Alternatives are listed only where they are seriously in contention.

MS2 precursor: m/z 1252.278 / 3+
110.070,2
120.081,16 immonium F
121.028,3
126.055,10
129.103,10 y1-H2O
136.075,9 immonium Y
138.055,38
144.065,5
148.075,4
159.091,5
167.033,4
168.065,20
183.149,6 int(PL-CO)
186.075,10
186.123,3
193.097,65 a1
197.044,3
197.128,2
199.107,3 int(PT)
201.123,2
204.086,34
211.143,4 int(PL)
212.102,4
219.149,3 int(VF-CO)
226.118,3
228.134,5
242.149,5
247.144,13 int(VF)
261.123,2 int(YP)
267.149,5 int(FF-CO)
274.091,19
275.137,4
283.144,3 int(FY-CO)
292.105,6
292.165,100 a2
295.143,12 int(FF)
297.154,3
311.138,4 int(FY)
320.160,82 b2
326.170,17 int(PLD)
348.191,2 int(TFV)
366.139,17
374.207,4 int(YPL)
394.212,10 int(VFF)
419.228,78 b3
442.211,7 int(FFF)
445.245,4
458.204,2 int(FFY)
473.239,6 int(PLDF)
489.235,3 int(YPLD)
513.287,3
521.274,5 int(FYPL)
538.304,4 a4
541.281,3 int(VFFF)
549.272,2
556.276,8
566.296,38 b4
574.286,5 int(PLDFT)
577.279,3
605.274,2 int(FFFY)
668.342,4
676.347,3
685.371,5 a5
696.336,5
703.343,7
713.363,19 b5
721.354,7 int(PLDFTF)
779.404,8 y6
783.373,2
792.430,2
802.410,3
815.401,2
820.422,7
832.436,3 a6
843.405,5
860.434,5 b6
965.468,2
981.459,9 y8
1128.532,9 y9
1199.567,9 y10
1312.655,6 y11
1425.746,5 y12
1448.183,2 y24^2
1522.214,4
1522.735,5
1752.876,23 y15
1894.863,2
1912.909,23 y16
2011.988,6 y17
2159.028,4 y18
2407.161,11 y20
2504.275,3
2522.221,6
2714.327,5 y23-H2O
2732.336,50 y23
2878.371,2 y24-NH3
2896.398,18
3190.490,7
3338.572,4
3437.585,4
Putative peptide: (+57.02)-YVVFFFYPLDFTFVC(+57.02)PTEIIAFSDRAEEFK
Confidence: moderate, 75%
Observed mass: 3753.812 Da

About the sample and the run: Sample species: Homo sapiens. Recorded for this sample: strain: LN308 glioblastoma cell line; material: conditioned medium (secretome); medium: serum-free DMEM; extract: ethanol-precipitated proteins, tryptic digest. The peptides result from digestion with trypsin. Measurements were performed with Q Exactive as the instrument.